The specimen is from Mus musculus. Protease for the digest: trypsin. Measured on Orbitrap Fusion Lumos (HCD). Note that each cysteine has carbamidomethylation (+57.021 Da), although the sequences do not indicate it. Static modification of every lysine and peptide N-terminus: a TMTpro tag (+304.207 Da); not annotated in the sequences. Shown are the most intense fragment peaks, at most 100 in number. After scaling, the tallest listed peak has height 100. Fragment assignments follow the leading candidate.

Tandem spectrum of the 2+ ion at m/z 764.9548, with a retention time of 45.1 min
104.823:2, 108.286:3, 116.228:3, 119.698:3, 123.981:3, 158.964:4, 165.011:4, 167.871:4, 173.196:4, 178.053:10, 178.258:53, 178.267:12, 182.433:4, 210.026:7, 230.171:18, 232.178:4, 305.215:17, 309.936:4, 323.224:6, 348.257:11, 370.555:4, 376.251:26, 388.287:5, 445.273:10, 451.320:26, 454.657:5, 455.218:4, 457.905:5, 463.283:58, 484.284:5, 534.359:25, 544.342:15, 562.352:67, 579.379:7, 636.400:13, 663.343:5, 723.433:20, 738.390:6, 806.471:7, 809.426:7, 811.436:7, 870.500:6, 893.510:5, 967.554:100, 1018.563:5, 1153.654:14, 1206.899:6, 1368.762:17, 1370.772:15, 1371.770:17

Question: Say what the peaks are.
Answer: y1 +K = 451.32, y2 +Q = 579.38, y3 +G = 636.40, y4 +S = 723.43, y5 +F = 870.50, y6 +P = 967.55, y6^2 = 484.28, y8 +SV = 1153.65, b1 +A = 376.25, b2 +S = 463.28, b3 +V = 562.35, b5 +PF = 806.47, b6 +S = 893.51, b2-H2O = 445.27, b3-H2O = 544.34, a1 = 348.26, a3 = 534.36, cleaved tag = 305.22

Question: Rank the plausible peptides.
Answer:
#1 ASVPFSGQK: 0.99

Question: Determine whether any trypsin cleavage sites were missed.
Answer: No.